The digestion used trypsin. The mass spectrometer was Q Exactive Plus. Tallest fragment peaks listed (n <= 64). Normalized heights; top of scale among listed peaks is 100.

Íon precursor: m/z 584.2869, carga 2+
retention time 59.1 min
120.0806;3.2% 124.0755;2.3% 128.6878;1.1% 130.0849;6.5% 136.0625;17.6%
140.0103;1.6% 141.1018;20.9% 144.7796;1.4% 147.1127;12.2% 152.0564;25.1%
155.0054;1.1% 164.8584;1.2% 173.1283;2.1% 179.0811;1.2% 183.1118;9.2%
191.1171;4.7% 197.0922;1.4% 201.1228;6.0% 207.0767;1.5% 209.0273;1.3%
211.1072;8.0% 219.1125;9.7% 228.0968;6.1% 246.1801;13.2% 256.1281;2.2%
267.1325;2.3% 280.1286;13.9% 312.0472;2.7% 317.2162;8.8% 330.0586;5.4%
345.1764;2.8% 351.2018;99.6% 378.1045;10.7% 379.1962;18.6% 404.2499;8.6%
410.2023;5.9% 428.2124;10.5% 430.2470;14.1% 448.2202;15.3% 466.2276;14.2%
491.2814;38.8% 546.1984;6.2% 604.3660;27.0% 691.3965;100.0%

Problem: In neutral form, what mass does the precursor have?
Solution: With 1.00728 as the proton mass, (m/z − 1.00728) × 2 = 1166.559 Da.

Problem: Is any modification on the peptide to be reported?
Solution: Modified: yes (cyclisation to pyroglutamate on the N-terminus and phosphorylation on S3).

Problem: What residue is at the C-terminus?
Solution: Lysine, written K.

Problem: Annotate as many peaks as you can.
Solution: y1 at 147.1127, y2 at 246.1801, y3 at 317.2162, y4 at 404.2499, y5 at 491.2814, y6 at 604.3660, y7 at 691.3965, b2 at 211.1072, b3 at 378.1045, y1-NH3 at 130.0849, y9-H3PO4 2+ at 430.2470, b3-H3PO4 at 280.1286, b4-H3PO4 at 379.1962, b5-H3PO4 at 466.2276, b5-H2O at 546.1984, a2 at 183.1118, internal SI-CO at 173.1283, internal SI at 201.1228, internal SSAV at 345.1764

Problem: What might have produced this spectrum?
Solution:
1. [Gln->pyro-Glu]-QVS[Phospho]VSISSAVK | 0.99